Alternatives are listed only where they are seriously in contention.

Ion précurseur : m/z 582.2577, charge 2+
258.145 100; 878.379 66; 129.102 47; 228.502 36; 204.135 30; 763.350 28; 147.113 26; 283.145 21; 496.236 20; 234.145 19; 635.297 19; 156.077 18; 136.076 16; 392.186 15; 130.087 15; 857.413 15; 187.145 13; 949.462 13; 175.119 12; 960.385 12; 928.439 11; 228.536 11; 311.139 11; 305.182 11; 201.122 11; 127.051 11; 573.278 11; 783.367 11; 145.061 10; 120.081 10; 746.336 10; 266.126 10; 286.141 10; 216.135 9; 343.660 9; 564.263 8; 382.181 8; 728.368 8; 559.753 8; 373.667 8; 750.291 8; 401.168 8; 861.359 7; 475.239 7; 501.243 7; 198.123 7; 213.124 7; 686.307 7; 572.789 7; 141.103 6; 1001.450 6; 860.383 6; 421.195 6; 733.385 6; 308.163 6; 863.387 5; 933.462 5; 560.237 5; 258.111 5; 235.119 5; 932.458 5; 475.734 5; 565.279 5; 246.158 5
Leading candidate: D[Carbamidomethyl]LDQC[Carbamidomethyl]RDGK, probability 50% / [Carbamidomethyl]-DLDQC[Carbamidomethyl]RDGK, probability 40%
The peaks do not settle the modification site.
Protein: Protein S100-A10 (S100A10, P60903); Observed mass: 1162.501 Da
Fragment assignments (first sequence): 129.102 y1-18, 130.087 y1-17, 145.061 a1, 147.113 y1, 204.135 y2, 258.145 a2, 286.141 b2, 373.667 y6-17^2+, 382.181 y6^2+, 401.168 b3, 496.236 y8^2+, 635.297 y5, 763.350 y6, 861.359 y7-17, 878.379 y7, 960.385 b7

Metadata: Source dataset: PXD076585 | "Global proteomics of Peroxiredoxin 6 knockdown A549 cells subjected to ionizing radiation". The sample material stems from Homo sapiens. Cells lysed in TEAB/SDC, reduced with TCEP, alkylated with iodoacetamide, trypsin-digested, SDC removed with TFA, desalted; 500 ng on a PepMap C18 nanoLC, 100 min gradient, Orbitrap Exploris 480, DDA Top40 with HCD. Sample conditions: strain: A549; material: cells. The proteins had been digested by trypsin. The mass spectrometer used was Orbitrap Exploris 480, with HCD as the fragmentation method.